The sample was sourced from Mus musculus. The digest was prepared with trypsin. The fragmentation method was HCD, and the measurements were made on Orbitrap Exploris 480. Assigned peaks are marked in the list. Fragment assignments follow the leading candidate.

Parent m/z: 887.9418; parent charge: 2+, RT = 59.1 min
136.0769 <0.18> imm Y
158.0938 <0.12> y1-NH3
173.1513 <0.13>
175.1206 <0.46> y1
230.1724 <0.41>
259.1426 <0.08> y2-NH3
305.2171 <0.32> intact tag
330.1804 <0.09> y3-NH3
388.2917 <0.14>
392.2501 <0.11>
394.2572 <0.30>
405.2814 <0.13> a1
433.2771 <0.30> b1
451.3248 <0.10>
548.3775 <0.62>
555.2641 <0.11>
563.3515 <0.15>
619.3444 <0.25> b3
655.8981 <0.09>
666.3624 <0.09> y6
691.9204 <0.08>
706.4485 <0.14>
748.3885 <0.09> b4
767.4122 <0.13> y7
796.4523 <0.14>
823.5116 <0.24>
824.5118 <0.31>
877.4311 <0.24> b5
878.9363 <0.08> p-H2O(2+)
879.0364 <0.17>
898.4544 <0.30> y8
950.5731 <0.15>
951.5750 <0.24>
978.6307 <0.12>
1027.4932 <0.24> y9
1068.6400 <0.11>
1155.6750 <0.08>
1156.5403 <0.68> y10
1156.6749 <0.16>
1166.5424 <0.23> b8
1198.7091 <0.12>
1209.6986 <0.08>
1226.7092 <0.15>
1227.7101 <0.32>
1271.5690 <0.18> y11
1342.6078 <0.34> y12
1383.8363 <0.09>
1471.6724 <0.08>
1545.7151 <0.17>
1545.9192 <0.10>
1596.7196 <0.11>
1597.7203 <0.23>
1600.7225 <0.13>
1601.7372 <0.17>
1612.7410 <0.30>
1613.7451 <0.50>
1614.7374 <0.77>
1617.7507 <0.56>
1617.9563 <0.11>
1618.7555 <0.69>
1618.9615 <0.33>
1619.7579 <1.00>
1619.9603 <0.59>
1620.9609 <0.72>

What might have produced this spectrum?
[TMTpro]-QADEEMTGYVATR (secure, 99%)

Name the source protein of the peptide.
Mitogen-activated protein kinase 11 (Mapk11, Q9WUI1), residues 174 to 186.

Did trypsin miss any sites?
No, none.